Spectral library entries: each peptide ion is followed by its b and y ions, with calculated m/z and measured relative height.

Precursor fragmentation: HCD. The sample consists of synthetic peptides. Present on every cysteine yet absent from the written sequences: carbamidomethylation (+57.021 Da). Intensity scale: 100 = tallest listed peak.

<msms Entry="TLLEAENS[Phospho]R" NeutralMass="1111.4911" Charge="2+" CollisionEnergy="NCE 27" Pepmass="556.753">
<x>175.119 215.139 328.223 449.687 456.160 457.266 506.229 528.303 585.203 656.240 785.283 898.367</x>
<intensity>25 100 20 15 3 6 3 2 8 56 41 98</intensity>
<annotation>"y(1)" "b(2)" "b(3)" "y(7)²⁺" "y(3)" "b(4)" "y(8)²⁺" "b(5)" "y(4)" "y(5)" "y(6)" "y(7)"</annotation>
</msms>

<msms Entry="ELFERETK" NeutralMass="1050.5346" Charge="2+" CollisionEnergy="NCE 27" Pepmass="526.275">
<x>147.113 243.134 248.160 267.156 331.677 377.203 390.202 405.211 461.753 519.245 533.304 662.347 675.346 804.389 809.415 905.436 922.499</x>
<intensity>34 42 100 1 2 3 4 53 54 2 21 21 4 37 73 17 3</intensity>
<annotation>"y(1)" "b(2)" "y(2)" "y(4)²⁺" "y(5)²⁺" "y(3)" "b(3)" "y(6)²⁺" "y(7)²⁺" "b(4)" "y(4)" "y(5)" "b(5)" "b(6)" "y(6)" "b(7)" "y(7)"</annotation>
</msms>

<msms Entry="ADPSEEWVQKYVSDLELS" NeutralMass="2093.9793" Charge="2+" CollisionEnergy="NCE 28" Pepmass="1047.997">
<x>106.050 219.134 348.177 500.199 629.241 667.307 716.841 815.321 817.870 874.412 914.389 925.451 938.934 954.965 995.476 1042.448 1053.546 1170.543 1181.605 1280.673 1333.606 1432.674</x>
<intensity>12 44 12 16 85 25 40 67 100 50 99 12 96 37 18 48 24 20 20 30 44 81</intensity>
<annotation>"y(1)" "y(2)" "y(3)" "b(5)" "b(6)" "b(11)²⁺" "b(12)²⁺" "b(7)" "b(14)²⁺" "b(15)²⁺" "b(8)" "y(8)" "b(16)²⁺" "y(16)²⁺" "b(17)²⁺" "b(9)" "y(9)" "b(10)" "y(10)" "y(11)" "b(11)" "b(12)"</annotation>
</msms>

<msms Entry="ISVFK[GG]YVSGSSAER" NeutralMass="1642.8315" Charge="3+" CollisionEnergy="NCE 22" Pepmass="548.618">
<x>175.119 201.123 275.135 300.192 304.162 347.162 375.199 396.696 426.734 447.260 476.269 478.228 519.785 548.295 549.263 591.811 599.297 606.284 672.831 689.398 693.316 722.365 765.881 792.385 852.461 951.530 955.448 1038.562</x>
<intensity>1 16 2 3 1 10 4 4 4 5 10 3 5 12 14 1 15 31 36 6 100 38 37 10 22 9 7 1</intensity>
<annotation>"y(1)" "b(2)" "y(5)²⁺" "b(3)" "y(2)" "y(7)²⁺" "y(3)" "y(8)²⁺" "b(6)²⁺" "b(4)" "b(7)²⁺" "y(9)²⁺" "b(8)²⁺" "b(9)²⁺" "y(5)" "b(10)²⁺" "y(10)²⁺" "y(6)" "y(11)²⁺" "b(5)" "y(7)" "y(12)²⁺" "y(13)²⁺" "y(8)" "b(6)" "b(7)" "y(9)" "b(8)"</annotation>
</msms>

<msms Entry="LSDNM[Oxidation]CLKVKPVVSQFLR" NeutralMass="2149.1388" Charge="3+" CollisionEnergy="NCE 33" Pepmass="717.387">
<x>175.119 201.123 435.271 473.279 537.327 563.330 577.229 650.362 650.909 707.451 737.259 749.430 787.466 848.499 850.343 860.984 918.005 945.552 975.519 1019.035 1073.647 1077.507 1172.715 1205.602 1300.810</x>
<intensity>10 8 4 16 7 4 2 31 5 2 3 36 4 12 2 3 5 100 9 12 17 7 10 2 3</intensity>
<annotation>"y(1)" "b(2)" "y(3)" "y(8)²⁺" "y(9)²⁺" "y(4)" "b(5)" "y(5)" "y(11)²⁺" "y(12)²⁺" "b(6)" "y(6)" "y(13)²⁺" "y(7)" "b(7)" "y(14)²⁺" "y(15)²⁺" "y(8)" "y(16)²⁺" "y(17)²⁺" "y(9)" "b(9)" "y(10)" "b(10)" "y(11)"</annotation>
</msms>

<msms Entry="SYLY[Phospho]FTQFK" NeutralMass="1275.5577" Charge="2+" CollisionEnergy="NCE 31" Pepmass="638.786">
<x>147.113 251.103 294.181 364.187 422.240 513.738 523.287 595.270 607.216 670.356 913.386 1026.470</x>
<intensity>9 68 21 10 13 48 23 8 5 49 100 94</intensity>
<annotation>"y(1)" "b(2)" "y(2)" "b(3)" "y(3)" "y(7)²⁺" "y(4)" "y(8)²⁺" "b(4)" "y(5)" "y(6)" "y(7)"</annotation>
</msms>

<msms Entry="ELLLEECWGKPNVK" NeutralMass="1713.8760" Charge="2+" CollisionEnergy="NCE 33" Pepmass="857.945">
<x>147.113 243.134 246.181 356.218 360.224 457.277 469.302 494.755 559.277 585.372 598.345 623.798 642.393 680.340 727.387 736.882 793.424 828.473 887.418 988.503 1073.497 1117.546 1246.589 1359.673 1472.757</x>
<intensity>10 100 9 51 5 80 7 2 3 9 4 6 25 11 2 10 2 14 2 16 1 18 26 15 4</intensity>
<annotation>"y(1)" "b(2)" "y(2)" "b(3)" "y(3)" "y(4)" "b(4)" "y(8)²⁺" "y(9)²⁺" "y(5)" "b(5)" "y(10)²⁺" "y(6)" "y(11)²⁺" "b(6)" "y(12)²⁺" "y(13)²⁺" "y(7)" "b(7)" "y(8)" "b(8)" "y(9)" "y(10)" "y(11)" "y(12)"</annotation>
</msms>

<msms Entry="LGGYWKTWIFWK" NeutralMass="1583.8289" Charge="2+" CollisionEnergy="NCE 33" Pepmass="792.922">
<x>147.113 171.113 228.134 333.192 391.198 480.261 577.277 593.345 597.827 705.372 707.869 736.380 779.424 806.420 880.472 992.499 1008.567 1105.583 1194.646 1252.651 1471.752</x>
<intensity>65 13 26 100 17 65 22 22 13 13 22 57 17 17 57 30 52 35 35 39 9</intensity>
<annotation>"y(1)" "b(2)" "b(3)" "y(2)" "b(4)" "y(3)" "b(5)" "y(4)" "y(8)²⁺" "b(6)" "y(10)²⁺" "y(11)²⁺" "y(5)" "b(7)" "y(6)" "b(8)" "y(7)" "b(9)" "y(8)" "b(10)" "y(11)"</annotation>
</msms>

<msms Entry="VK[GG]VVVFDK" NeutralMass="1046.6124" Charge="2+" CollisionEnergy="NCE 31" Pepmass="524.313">
<x>147.113 262.140 342.214 409.208 441.282 451.261 474.779 508.277 540.350 607.345 639.419 706.413 786.487 901.514 948.551</x>
<intensity>18 26 20 37 19 2 21 30 15 35 11 100 4 4 24</intensity>
<annotation>"y(1)" "y(2)" "b(2)" "y(3)" "b(3)" "b(7)²⁺" "y(7)²⁺" "y(4)" "b(4)" "y(5)" "b(5)" "y(6)" "b(6)" "b(7)" "y(7)"</annotation>
</msms>

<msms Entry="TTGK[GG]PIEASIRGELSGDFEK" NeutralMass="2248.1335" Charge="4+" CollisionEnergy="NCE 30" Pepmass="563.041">
<x>147.113 203.103 276.155 300.161 356.703 421.224 423.224 502.262 569.280 583.300 595.272 625.822 669.338 682.304 704.857 712.399 716.703 769.378 784.426 795.388 825.920 841.441 874.447</x>
<intensity>15 22 5 17 2 2 12 12 4 17 7 7 52 13 97 11 4 100 6 7 15 9 92</intensity>
<annotation>"y(1)" "b(2)" "y(2)" "b(5)²⁺" "b(6)²⁺" "b(7)²⁺" "y(3)" "b(4)" "y(10)²⁺" "y(16)³⁺" "y(5)" "y(11)²⁺" "y(12)²⁺" "y(6)" "y(13)²⁺" "b(6)" "y(19)³⁺" "y(14)²⁺" "b(14)²⁺" "y(7)" "y(15)²⁺" "b(7)" "y(16)²⁺"</annotation>
</msms>

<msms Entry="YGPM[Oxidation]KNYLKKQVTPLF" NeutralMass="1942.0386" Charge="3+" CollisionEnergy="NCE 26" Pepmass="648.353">
<x>166.086 221.092 279.170 376.223 435.694 465.180 477.271 480.797 492.236 620.331 684.361 707.318 733.895 784.419 832.493 832.945 861.984 870.381 889.487 890.495 960.588 983.466</x>
<intensity>100 12 15 91 6 4 12 1 6 3 4 1 15 76 3 4 6 3 40 24 3 3</intensity>
<annotation>"y(1)" "b(2)" "y(2)" "y(3)" "b(7)²⁺" "b(4)" "y(4)" "y(8)²⁺" "b(8)²⁺" "b(10)²⁺" "b(11)²⁺" "b(6)" "b(12)²⁺" "b(13)²⁺" "y(7)" "b(14)²⁺" "y(14)²⁺" "b(7)" "b(15)²⁺" "y(15)²⁺" "y(8)" "b(8)"</annotation>
</msms>

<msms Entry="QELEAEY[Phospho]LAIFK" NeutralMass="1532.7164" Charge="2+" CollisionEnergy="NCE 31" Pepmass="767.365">
<x>147.113 258.108 294.181 407.265 478.302 482.233 591.386 834.416 963.459 1034.496 1163.538 1276.622</x>
<intensity>56 36 76 28 19 20 11 43 33 100 19 50</intensity>
<annotation>"y(1)" "b(2)" "y(2)" "y(3)" "y(4)" "y(7)²⁺" "y(5)" "y(6)" "y(7)" "y(8)" "y(9)" "y(10)"</annotation>
</msms>

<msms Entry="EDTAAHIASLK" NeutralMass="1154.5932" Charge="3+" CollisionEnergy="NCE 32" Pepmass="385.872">
<x>147.113 245.077 260.197 334.708 347.229 370.227 405.745 418.266 456.269 513.783 531.350 625.258 668.409 739.446 810.483</x>
<intensity>68 4 18 100 26 64 56 60 18 3 72 2 27 20 8</intensity>
<annotation>"y(1)" "b(2)" "y(2)" "y(6)²⁺" "y(3)" "y(7)²⁺" "y(8)²⁺" "y(4)" "y(9)²⁺" "y(10)²⁺" "y(5)" "b(6)" "y(6)" "y(7)" "y(8)"</annotation>
</msms>

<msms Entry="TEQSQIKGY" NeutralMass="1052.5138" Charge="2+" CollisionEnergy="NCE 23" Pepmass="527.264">
<x>182.081 231.098 239.103 359.156 367.198 408.217 412.219 436.727 446.188 476.740 480.282 574.247 608.340 687.331 695.372 815.426 823.431 872.447 952.473</x>
<intensity>14 100 39 24 40 2 47 9 6 7 17 8 6 14 27 5 43 5 2</intensity>
<annotation>"y(1)" "b(2)" "y(2)" "b(3)" "y(3)" "b(7)²⁺" "y(7)²⁺" "b(8)²⁺" "b(4)" "y(8)²⁺" "y(4)" "b(5)" "y(5)" "b(6)" "y(6)" "b(7)" "y(7)" "b(8)" "y(8)"</annotation>
</msms>